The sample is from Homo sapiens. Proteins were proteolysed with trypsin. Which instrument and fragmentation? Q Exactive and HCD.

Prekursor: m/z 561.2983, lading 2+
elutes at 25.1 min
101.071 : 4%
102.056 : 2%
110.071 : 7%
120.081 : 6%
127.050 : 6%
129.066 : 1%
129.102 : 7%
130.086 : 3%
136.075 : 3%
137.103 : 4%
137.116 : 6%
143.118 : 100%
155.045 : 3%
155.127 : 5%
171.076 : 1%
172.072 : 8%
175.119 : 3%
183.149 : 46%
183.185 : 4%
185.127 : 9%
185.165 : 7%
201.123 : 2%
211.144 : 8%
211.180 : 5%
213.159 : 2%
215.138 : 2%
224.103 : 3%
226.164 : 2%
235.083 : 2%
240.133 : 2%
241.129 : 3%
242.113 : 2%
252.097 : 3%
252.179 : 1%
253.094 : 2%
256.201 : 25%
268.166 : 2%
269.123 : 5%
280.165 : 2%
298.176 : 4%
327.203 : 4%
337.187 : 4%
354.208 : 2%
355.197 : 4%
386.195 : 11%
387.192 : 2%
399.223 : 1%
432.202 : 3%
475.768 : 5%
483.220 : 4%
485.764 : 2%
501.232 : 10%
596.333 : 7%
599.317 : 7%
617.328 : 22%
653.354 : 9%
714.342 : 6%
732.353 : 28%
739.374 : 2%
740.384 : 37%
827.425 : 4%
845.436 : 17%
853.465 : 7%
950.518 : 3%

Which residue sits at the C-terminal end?
The residue is lysine (K).

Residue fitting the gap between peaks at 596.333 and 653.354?
For a gap of 57.021, the match is glycine (G), with residue mass 57.021.

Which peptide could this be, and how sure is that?
GNPISGPIC(cam)AK(+8)
Estimated probability: 99%

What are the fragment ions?
y7+ = 740.384, y3+ = 386.195, y6+ = 653.354, b2+ = 172.072, y8+ = 853.465, y5+ = 596.333, y1-H2O+ = 137.116, y9++ = 475.768, b3+ = 269.123, y1+ = 155.127, int PISG = 355.197, int PIS = 298.176, b3-NH3+ = 252.097, b2-NH3+ = 155.045, y9+ = 950.518, a3+ = 241.129, int SGP-H2O = 224.103, int SGP = 242.113, int PIS-H2O = 280.165, y2+ = 226.164, int GPI = 268.166

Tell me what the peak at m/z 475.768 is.
Ion: y9++. m/z: 475.768. Corresponds to the last 9 residues (PISGPICAK), charge 2+.

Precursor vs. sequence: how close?
The theoretical value, m/z 561.2968, yields a relative error of +2.7 ppm.

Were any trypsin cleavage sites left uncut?
Zero.

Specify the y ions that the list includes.
y1, y2, y3, y5, y6, y7, y8 and y9.